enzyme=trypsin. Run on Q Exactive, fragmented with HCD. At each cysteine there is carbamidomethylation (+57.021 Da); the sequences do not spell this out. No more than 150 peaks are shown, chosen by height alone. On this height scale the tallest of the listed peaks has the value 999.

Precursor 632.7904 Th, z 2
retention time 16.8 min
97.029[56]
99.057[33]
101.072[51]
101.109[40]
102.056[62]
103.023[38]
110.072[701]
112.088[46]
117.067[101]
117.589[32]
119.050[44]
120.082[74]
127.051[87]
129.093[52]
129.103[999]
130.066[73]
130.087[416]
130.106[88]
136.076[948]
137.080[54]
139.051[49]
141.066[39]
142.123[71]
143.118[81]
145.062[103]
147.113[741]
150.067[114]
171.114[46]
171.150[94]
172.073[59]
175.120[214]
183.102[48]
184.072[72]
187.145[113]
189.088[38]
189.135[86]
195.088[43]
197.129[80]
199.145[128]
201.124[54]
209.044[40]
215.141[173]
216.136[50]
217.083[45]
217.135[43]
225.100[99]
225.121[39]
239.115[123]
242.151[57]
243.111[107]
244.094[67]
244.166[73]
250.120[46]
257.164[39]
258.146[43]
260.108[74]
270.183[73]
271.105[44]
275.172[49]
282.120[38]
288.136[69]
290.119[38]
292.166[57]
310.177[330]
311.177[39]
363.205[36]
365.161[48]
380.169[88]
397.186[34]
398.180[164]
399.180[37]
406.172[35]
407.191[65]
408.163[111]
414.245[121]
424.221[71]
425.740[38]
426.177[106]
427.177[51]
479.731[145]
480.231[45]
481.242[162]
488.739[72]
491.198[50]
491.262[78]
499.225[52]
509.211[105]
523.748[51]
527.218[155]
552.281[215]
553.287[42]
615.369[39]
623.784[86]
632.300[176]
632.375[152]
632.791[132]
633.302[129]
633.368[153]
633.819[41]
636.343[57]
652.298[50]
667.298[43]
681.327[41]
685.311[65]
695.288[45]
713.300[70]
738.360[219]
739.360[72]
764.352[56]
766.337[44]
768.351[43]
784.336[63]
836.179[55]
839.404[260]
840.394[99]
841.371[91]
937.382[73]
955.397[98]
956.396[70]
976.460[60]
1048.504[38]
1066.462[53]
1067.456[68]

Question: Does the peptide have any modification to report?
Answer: Negative.

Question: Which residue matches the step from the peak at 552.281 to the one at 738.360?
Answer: The peaks are 186.079 apart, matching tryptophan (W) with residue mass 186.079.

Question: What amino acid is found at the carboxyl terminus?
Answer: Lysine, i.e. K.

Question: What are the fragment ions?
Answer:
101.109 imm. K
110.072 imm. H
117.067 a2
127.051 b2-H2O
129.103 y1-H2O
130.087 y1-NH3
130.106 y1-H2O 13C
136.076 imm. Y
137.080 imm. Y 13C
145.062 b2
147.113 y1
172.073 int(GN)
184.072 b3-H2O
225.100 int(SH)
239.115 int(HT)
243.111 int(AGN)
271.105 b4-H2O
282.120 int(GSH)
288.136 int(TW)
292.166 y2-H2O
310.177 y2
311.177 y2 13C
398.180 a5
399.180 a5 13C
406.172 int(AGNY)
407.191 y3-NH3
408.163 b5-H2O
424.221 y3
426.177 b5
427.177 b5 13C
479.731 y8-H2O^2
480.231 y8-H2O^2 13C
481.242 y4
488.739 y8^2
499.225 a6
509.211 b6-H2O
523.748 y9-NH3^2
527.218 b6
552.281 y5
553.287 y5 13C
623.784 prec-H2O^2
632.791 prec^2
685.311 a7
695.288 b7-H2O
713.300 b7
738.360 y6
739.360 y6 13C
766.337 b8-H2O
784.336 b8
839.404 y7
841.371 b9
937.382 b10-H2O
955.397 b10
956.396 b10 13C
976.460 y8

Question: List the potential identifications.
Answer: {"GSGSHTWAGNYK": "99%"}

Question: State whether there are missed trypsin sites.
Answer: None were missed.

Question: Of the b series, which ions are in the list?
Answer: b2, b5, b6, b7, b8, b9 and b10.

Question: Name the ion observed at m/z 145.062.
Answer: Ion b2 is the peak at m/z 145.062: the first 2 residues (GS), charge 1+.

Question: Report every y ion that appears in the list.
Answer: y1, y2, y3, y4, y5, y6, y7 and y8.